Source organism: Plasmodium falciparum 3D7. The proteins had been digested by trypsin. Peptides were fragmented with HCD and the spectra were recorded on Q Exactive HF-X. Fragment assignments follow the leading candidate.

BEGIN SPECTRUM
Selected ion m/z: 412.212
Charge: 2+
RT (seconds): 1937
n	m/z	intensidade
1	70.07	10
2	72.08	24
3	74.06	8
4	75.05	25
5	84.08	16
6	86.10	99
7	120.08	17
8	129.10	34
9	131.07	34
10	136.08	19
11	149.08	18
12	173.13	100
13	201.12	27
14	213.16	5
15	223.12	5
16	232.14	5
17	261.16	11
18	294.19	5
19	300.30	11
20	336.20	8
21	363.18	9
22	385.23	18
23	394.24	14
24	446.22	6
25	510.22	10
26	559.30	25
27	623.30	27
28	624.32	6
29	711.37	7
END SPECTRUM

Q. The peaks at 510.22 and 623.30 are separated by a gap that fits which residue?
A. The step is 113.08; leucine or isoleucine (L/I) has residue mass 113.08 and matches it.

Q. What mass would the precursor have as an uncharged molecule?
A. 822.409 Da = 2 × (m/z − 1.00728).

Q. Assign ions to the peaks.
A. {"72.08": "immonium V", "74.06": "a1", "86.10": "immonium L/I", "173.13": "a2", "201.12": "b2", "213.16": "int(VL)", "232.14": "y2", "363.18": "y3", "446.22": "y4-CH4SO", "510.22": "y4", "559.30": "y5-CH4SO", "623.30": "y5"}

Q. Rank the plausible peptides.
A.
* TVLM[Oxidation]MGR - 95%

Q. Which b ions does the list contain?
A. b2.

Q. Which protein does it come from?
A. Elongation factor 2 (PF3D7_1451100, Q8IKW5), residues 424 to 430.

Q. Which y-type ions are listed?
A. y2, y3, y4 and y5.

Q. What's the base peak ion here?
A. m/z: 173.13 | Ion: a2 | Description: the first 2 residues (TV), charge 1+, minus CO